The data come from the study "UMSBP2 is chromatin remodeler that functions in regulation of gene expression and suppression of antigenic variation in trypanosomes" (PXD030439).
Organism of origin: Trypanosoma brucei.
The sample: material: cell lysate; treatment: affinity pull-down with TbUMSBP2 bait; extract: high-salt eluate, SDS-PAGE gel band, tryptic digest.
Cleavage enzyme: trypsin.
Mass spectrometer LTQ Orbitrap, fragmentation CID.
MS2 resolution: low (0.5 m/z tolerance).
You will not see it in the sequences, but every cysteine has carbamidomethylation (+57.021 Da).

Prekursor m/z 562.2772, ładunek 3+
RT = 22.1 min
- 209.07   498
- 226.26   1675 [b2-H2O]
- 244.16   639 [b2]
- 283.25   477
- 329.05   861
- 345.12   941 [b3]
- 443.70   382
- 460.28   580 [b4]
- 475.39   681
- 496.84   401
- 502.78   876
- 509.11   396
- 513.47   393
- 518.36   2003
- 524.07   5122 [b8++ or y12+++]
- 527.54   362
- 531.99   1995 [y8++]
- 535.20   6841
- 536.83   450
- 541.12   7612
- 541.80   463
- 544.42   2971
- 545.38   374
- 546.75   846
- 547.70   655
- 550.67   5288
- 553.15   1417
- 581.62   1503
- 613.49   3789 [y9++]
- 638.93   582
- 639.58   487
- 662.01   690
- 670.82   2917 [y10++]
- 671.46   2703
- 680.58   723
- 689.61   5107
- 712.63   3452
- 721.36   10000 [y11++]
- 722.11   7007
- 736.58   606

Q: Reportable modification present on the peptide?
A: Yes. To report: oxidation on M7.

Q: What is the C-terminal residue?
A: R (arginine).

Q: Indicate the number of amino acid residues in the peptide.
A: Number of residues: 13.

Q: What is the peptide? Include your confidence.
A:
1) DKTDYIM(+15.99)YNPRPR, probability 99%